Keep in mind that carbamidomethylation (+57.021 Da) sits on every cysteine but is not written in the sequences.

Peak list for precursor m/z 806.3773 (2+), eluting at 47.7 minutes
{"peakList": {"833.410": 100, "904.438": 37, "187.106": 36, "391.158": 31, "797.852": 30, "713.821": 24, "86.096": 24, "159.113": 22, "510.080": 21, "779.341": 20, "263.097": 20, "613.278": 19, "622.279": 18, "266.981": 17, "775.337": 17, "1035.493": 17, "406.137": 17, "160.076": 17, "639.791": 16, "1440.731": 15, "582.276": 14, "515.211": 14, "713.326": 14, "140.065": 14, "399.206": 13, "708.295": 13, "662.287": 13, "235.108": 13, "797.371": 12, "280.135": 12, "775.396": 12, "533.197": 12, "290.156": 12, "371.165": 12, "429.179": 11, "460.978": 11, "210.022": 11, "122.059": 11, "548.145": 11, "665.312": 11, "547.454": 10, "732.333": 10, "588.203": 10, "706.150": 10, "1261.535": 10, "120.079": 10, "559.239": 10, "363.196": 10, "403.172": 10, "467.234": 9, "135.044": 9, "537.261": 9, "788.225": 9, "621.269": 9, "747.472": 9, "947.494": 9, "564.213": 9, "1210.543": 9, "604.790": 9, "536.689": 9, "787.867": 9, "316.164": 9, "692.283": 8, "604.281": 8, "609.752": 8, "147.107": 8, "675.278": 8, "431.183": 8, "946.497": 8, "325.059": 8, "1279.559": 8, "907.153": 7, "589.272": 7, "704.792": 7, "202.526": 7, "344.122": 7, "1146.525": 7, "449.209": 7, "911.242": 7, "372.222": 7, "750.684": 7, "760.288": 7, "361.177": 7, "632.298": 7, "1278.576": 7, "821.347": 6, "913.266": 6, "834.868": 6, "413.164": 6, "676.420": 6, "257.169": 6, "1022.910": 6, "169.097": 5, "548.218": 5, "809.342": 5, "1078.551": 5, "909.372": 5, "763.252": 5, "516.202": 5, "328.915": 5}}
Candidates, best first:
1. SVFDQMAPAQSSTSR, 99%
Modified residues: none
Elemental formula: C66H106N20O25S
Monoisotopic mass: 1610.7359 Da
Precursor mass error: +2.6 ppm
Bonds covered: 9 of 14
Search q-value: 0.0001
From protein: Uncharacterized protein (HFX_1816, I3R5K9)
Location: 146-160
Order not shown by the fragments: S1-V2, P8-A9, T13-R15
Fragment annotation: Imm-F (120.079) | a2 (159.113) | b2-H2O (169.097) | b2 (187.106) | b3-H2O (316.164) | y3 (363.196) | internal FDQ (391.158) | b4 (449.209) | y5 (537.261) | y11++ (582.276) | y12++ (639.791) | y6 (665.312) | b6 (708.295) | y13++ (713.326) | b7 (779.341) | precursor-H2O++ (797.371) | precursor-NH3++ (797.852) | y8 (833.410) | y9 (904.438) | y10 (1035.493) | y11-NH3 (1146.525) | y12-NH3 (1261.535) | y12 (1278.576)

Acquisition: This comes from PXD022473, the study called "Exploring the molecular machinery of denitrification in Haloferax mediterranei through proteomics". In terms of species, the sample is from Haloferax mediterranei ATCC 33500. Sample conditions: strain: R-4 (ATCC 33500); material: membrane fraction (detergent micelles); genotype: wild type; treatment: anaerobic with 50 mM nitrate (denitrifying); time: 6 days anaerobic incubation; medium: 20% salt water with 0.5% yeast extract; extract: Triton X-100 solubilised membrane proteins; method: reversed-phase peptide LC, positive ESI QTOF, Auto MS/MS. Peptides were produced with trypsin as the protease. These are CID spectra.